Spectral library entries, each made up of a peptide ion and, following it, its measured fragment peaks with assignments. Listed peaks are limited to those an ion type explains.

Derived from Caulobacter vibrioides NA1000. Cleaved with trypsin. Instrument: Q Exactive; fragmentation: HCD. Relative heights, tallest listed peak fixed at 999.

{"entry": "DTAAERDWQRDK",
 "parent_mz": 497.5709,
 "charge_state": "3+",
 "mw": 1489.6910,
 "mz_values": [112.087, 129.102, 130.086, 147.113, 189.087, 199.071, 217.082, 270.108, 341.143, 366.693, 459.228, 491.891, 546.299, 566.775, 593.286, 593.786, 602.297, 628.811, 629.305, 637.815, 732.378],
 "intensity_values": [46, 424, 180, 182, 584, 226, 199, 127, 27, 59, 62, 141, 27, 92, 30, 56, 477, 80, 130, 999, 28],
 "ion": ["immonium R-NH3", "y1-H2O", "y1-NH3", "y1", "a2", "b2-H2O", "b2", "b3-H2O", "b4-H2O", "y5++", "y11+++", "precursor-NH3+++", "y4", "y8++", "y9-H2O++", "y9-NH3++", "y9++", "y10-H2O++", "y10-NH3++", "y10++", "y5"]}
Estimated confidence: 99%